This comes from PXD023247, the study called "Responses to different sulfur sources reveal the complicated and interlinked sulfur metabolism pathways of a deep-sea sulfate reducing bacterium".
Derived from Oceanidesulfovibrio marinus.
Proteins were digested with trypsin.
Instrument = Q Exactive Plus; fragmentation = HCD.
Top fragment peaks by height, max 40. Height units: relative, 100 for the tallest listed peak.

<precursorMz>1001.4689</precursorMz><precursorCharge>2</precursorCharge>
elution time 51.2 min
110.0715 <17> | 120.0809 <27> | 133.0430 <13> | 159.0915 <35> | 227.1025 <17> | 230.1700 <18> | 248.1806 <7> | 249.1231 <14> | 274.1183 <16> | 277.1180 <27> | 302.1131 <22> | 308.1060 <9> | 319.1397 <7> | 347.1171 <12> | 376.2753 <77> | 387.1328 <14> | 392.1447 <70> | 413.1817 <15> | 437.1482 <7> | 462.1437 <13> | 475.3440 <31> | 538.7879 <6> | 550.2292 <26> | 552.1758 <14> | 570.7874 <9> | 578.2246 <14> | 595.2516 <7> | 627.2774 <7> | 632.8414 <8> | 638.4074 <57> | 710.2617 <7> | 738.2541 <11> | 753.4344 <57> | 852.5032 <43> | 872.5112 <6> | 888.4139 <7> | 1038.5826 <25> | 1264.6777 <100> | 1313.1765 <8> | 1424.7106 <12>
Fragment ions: 376.2753 [y1]; 475.3440 [y2]; 638.4074 [y3]; 753.4344 [y4]; 852.5032 [y5]; 1038.5826 [y6]; 1264.6777 [y8]; 632.8414 [y8 2+]; 1424.7106 [y9]; 277.1180 [b2]; 392.1447 [b3]; 578.2246 [b4]; 738.2541 [b5]; 249.1231 [a2]; 550.2292 [a4]; 710.2617 [a5]; 227.1025 [int PE]; 274.1183 [int DW-CO]; 302.1131 [int DW]; 347.1171 [int WC[Carbamidomethyl]]; 387.1328 [int C[Carbamidomethyl]PE]; 413.1817 [int PEW]; 462.1437 [int DWC[Carbamidomethyl]]; 627.2774 [int PEWVD]; 120.0809 [imm. F]; 133.0430 [imm. C(cam)]; 159.0915 [imm. W]; 230.1700 [cleaved tag]
Best candidate: FEDWC[Carbamidomethyl]PEWVDYVK[TMT6plex] (prob. 99%)
Mods: carbamidomethylation on C5 and a TMT 6/10/11-plex tag on K13 | Formula: C92[13C]4H129N18[15N]O26S | Mass error: +2.5 ppm | Bond coverage: 10 of 12 | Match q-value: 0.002 | From protein: Sulfite reductase (tusE, A0A6P1ZFL0) | Residues: 22-34 | Species: Oceanidesulfovibrio marinus | Order not shown by the fragments: F1-E2, P6-E7